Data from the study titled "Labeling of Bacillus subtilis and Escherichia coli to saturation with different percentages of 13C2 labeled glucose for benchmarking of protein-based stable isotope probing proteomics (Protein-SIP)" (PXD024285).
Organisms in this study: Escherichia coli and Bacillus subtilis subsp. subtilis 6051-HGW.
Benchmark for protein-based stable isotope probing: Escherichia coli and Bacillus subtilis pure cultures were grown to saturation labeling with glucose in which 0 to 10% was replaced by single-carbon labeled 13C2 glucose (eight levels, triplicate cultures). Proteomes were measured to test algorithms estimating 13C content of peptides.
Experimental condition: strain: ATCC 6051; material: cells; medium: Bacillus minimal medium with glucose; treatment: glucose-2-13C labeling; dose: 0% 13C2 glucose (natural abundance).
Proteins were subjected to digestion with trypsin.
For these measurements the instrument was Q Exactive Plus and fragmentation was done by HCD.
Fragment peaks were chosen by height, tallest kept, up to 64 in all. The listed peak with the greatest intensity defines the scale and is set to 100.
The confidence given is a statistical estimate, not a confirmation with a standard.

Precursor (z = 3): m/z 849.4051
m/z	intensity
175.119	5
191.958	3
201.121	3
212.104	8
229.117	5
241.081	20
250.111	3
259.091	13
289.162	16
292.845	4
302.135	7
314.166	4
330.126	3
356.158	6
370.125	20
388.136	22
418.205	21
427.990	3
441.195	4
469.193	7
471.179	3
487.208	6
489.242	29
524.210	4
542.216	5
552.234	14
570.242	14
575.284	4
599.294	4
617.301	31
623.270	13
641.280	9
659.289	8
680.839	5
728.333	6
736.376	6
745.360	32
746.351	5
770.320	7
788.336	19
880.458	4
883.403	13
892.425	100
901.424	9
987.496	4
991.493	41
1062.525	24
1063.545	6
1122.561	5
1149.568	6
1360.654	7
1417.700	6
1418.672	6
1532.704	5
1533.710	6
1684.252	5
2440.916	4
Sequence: EEEVTAEIIDGPNSAVFQQAENR (99%)
Formula: C107H168N30O42
Monoisotopic mass: 2545.1932 Da
Mass error: +0.1 ppm
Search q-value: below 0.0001
Protein match: Ornithine carbamoyltransferase (argF, P18186)
Neutral mass: 2545.193 Da
Annotation:
m/z 175.119: y1
m/z 212.104: internal-PN
m/z 229.117: internal-EV
m/z 241.081: b2-H2O
m/z 259.091: b2
m/z 289.162: y2
m/z 302.135: internal-TAE
m/z 356.158: internal-GPNS
m/z 370.125: b3-H2O
m/z 388.136: b3
m/z 418.205: y3
m/z 469.193: b4-H2O
m/z 487.208: b4
m/z 489.242: y4
m/z 570.242: b5-H2O
m/z 575.284: y10^2
m/z 599.294: y5-H2O
m/z 617.301: y5
m/z 641.280: b6-H2O
m/z 659.289: b6
m/z 680.839: y12^2
m/z 728.333: y6-NH3
m/z 745.360: y6
m/z 770.320: b7-H2O
m/z 788.336: b7
m/z 883.403: b8-H2O
m/z 892.425: y7
m/z 901.424: b8
m/z 991.493: y8
m/z 1062.525: y9
m/z 1149.568: y10
m/z 1360.654: y12
m/z 1417.700: y13
m/z 1532.704: y14
m/z 1533.710: y14+i